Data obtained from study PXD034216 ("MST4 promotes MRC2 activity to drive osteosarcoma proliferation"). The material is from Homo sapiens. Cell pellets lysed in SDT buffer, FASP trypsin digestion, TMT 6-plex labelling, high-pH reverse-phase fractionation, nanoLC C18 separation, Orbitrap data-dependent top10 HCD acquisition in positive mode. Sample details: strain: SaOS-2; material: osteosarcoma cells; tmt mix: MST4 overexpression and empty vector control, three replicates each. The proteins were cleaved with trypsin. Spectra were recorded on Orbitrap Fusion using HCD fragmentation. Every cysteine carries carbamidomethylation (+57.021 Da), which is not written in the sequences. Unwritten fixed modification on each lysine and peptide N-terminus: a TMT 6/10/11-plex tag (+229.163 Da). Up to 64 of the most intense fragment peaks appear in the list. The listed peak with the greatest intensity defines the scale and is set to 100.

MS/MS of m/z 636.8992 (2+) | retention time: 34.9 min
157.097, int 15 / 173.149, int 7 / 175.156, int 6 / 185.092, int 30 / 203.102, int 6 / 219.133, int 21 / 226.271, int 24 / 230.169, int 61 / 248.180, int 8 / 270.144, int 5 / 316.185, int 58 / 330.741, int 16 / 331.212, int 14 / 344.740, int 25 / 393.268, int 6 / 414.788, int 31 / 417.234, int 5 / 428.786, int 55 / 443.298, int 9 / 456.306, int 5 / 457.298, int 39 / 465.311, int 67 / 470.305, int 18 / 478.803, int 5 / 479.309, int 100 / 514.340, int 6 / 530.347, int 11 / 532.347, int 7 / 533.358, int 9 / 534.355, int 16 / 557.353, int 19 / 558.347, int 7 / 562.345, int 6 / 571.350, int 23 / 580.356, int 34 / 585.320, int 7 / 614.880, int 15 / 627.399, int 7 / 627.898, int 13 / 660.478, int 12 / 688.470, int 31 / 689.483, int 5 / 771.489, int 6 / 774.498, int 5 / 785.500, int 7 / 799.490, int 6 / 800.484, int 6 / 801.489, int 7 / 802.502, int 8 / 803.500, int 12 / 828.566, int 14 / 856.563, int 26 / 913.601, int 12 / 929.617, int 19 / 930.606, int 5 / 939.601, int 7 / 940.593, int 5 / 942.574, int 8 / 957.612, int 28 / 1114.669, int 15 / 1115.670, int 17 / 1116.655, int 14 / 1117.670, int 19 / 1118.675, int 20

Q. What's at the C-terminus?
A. L/I = leucine or isoleucine.

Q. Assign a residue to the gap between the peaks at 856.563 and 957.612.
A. The difference is 101.049, which corresponds to threonine (T), residue mass 101.048.

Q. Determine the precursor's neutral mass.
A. A neutral mass of 1271.784 Da follows from (m/z − 1.00728) × 2.

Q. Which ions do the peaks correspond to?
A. {"y2+": 219.13, "y3+": 316.19, "y4+": 417.23, "y6+": 585.32, "y7+": 942.57, "b2+": 688.47, "b4+": 856.56, "b4++": 428.79, "b5+": 957.61, "b5++": 479.31, "b7++": 571.35, "b5-H2O+": 939.60, "b5-NH3+": 940.59, "b5-H2O++": 470.31, "b7-H2O++": 562.35, "a2+": 660.48, "a4+": 828.57, "a5+": 929.62, "parent-H2O++": 627.90, "int PAT": 270.14, "int KPAT": 627.40, "intact tag": 230.17}

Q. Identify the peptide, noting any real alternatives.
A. TKPATPSL (0.99)

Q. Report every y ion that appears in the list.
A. y2, y3, y4, y6 and y7.

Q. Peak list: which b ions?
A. b2, b4, b5 and b7.

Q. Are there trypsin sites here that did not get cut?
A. No missed sites.